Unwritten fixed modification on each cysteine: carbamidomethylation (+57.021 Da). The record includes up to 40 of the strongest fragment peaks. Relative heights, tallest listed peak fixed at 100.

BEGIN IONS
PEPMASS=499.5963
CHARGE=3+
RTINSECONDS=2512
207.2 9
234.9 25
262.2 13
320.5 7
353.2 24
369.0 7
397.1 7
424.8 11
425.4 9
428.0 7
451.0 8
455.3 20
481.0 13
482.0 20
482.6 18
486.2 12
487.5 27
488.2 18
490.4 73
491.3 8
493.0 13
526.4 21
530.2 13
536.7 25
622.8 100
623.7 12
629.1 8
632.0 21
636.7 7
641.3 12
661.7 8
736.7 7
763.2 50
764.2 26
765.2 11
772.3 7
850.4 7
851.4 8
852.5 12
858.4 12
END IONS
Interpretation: AYGEAPVGILTYSR
Certainty: strong
Alternatives: n/a
Modifications: none
Theoretical neutral mass: 1495.7671 Da
Precursor error: -0.0 ppm
Share of listed intensity explained: 34%
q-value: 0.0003
Marked peaks:
262.2 y2
526.4 y4
320.5 y5 2+
632.0 y12 2+
234.9 b2
858.4 b9
486.2 b10 2+
536.7 b11 2+
661.7 b13 2+
622.8 y12-H2O 2+

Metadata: This one is from Verticillium longisporum. Sample conditions: strain: Vl43; material: culture supernatant (exoproteome); medium: simulated xylem medium; time: 4 days in test medium after 4 days pre-culture. The protease used was trypsin. Precursors were fragmented using CID; instrument: LTQ Orbitrap Velos. Fragments were measured at unit resolution, so match them within 0.5 m/z.